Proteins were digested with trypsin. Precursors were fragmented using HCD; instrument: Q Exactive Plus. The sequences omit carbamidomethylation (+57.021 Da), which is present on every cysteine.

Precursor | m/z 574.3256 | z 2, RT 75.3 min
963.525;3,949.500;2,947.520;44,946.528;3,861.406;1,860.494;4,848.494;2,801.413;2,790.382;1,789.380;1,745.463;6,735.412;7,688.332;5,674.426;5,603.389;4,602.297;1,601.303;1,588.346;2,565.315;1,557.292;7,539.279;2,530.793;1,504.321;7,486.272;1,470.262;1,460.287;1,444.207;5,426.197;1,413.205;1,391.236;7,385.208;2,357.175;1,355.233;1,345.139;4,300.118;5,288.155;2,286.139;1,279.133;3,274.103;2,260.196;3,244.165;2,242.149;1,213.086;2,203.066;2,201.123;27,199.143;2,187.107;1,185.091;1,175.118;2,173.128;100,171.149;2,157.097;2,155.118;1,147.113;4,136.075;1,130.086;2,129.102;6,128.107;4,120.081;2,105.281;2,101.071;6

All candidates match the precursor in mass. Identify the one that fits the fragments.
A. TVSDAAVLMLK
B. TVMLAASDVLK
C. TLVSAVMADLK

It is A, TVSDAAVLMLK.

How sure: 99%
Fragment annotation: 147.11 is y1, 260.20 is y2, 391.24 is y3, 504.32 is y4, 603.39 is y5, 674.43 is y6, 745.46 is y7, 860.49 is y8, 947.52 is y9, 201.12 is b2, 288.16 is b3, 129.10 is y1-H2O, 130.09 is y1-NH3, 173.13 is a2, 565.32 is parent-H2O++, 187.11 is int. VS, 203.07 is int. SD, 242.15 is int. AAV, 274.10 is int. SDA, 345.14 is int. SDAA, 355.23 is int. AAVL, 357.18 is int. DAAV